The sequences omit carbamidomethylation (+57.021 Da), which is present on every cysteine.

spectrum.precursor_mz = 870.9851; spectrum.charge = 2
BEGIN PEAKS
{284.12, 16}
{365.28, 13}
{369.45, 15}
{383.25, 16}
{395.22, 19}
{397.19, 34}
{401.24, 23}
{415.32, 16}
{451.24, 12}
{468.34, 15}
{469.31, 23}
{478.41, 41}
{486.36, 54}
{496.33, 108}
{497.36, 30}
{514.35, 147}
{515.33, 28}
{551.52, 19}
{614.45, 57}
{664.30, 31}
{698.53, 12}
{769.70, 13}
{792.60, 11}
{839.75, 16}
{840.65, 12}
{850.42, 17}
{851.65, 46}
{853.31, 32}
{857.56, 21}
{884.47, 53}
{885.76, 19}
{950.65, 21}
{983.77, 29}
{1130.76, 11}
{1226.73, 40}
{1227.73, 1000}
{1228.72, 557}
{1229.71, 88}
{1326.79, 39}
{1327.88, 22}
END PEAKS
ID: LTSLVPFVDAFQLER(+6.02)
How sure: confident, 99%
Mods: a heavy SILAC label on R15
Chemical formula: C75[13C]6H127N19O23
Calculated mass: 1739.9554 Da
Backbone bonds with an ion: 5 of 14
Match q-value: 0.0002
Stretches of unproven order: L1-L4, P6-F7, D9-A10, F11-R15
Annotated peaks: {"b_4-H2O": 397.19, "b_4": 415.32, "a_5": 486.36, "b_5-H2O": 496.33, "b_5": 514.35, "b_5 isotope": 515.33, "y_10++": 614.45, "y_5": 698.53, "b_8": 857.56, "y_7": 884.47, "y_8": 983.77, "y_10": 1227.73, "y_10 isotope": 1228.72, "y_11": 1326.79, "y_11 isotope": 1327.88}

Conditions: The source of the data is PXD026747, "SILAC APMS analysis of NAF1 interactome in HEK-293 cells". The material is from Homo sapiens. Recorded for this sample: strain: Flp-In T-REx 293; material: cells; time: 3 h induction. Digestion protease: trypsin. Note that the instrument was LTQ Orbitrap Elite. Fragment m/z values are accurate only to about 0.5.